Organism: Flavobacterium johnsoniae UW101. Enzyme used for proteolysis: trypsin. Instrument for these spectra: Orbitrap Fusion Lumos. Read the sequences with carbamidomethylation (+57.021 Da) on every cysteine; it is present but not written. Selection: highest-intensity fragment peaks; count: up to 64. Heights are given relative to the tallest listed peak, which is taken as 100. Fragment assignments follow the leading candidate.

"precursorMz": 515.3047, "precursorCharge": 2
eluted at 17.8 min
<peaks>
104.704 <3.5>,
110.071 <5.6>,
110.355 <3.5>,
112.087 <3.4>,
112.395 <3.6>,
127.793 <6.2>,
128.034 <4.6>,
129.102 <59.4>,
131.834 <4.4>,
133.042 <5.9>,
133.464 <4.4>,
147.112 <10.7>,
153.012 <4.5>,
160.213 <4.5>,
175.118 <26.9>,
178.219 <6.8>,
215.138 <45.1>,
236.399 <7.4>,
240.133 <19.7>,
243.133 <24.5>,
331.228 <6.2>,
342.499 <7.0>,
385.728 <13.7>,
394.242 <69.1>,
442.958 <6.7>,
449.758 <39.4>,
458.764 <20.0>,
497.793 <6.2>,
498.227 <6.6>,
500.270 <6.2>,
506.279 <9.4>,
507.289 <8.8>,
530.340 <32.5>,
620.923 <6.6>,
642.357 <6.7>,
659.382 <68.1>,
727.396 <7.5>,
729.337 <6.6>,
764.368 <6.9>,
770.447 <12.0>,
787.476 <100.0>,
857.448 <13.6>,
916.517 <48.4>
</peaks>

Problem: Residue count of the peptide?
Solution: It has 8 residues.

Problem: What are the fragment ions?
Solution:
y1	175.118
y4	530.340
y5	659.382
y6	787.476
y6^2+	394.242
y7	916.517
y7^2+	458.764
b2	243.133
b4	500.270
b6	727.396
y5-NH3	642.357
y6-NH3	770.447
y6-NH3^2+	385.728
y7-H2O^2+	449.758
a2	215.138
Imm-R-NH3	112.087

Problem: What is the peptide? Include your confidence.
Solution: IEKENLKR (confidence 99%)

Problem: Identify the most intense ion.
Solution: Ion y6 is the peak at m/z 787.476: the last 6 residues (KENLKR), charge 1+.

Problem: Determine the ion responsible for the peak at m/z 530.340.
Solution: It is y4 at m/z 530.340: the last 4 residues (NLKR), charge 1+.

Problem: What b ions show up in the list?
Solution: b2, b4 and b6.

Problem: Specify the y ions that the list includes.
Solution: y1, y4, y5, y6 and y7.